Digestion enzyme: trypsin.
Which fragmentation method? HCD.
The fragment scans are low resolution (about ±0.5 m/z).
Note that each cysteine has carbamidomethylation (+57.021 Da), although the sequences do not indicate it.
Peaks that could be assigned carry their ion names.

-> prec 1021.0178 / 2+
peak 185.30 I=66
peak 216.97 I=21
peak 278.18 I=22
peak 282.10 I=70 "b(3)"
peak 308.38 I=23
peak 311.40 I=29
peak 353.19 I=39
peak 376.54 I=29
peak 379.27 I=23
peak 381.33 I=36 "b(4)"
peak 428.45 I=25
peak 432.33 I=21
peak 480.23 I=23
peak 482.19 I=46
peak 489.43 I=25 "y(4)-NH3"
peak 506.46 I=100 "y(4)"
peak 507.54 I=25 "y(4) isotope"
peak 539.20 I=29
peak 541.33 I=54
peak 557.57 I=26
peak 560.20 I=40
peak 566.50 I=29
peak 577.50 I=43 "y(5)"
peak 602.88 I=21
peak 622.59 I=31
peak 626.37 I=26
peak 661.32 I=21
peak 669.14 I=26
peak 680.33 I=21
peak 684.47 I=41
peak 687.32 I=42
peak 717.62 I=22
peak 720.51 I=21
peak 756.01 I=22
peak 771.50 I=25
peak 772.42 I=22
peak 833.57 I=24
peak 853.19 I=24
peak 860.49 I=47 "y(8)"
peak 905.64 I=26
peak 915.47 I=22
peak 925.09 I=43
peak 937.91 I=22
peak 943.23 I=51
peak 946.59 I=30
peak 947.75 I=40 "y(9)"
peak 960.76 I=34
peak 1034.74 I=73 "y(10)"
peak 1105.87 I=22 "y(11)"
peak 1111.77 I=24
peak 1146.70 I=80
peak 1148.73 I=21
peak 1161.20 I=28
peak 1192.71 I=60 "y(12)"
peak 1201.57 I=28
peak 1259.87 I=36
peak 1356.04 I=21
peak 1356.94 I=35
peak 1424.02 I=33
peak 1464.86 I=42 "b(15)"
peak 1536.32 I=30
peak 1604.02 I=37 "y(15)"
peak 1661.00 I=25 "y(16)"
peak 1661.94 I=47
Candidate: APIVGTFYSASSPDAAPYVK (secure, 99%)
Modifications: none; Intensity explained: 29%; Bond coverage: 10 of 19; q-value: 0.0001; Source protein: Biotin carboxyl carrier protein of acetyl-CoA carboxylase (DR_0118, Q9RY33); Taxon: Deinococcus radiodurans; Neutral mass: 2040.021 Da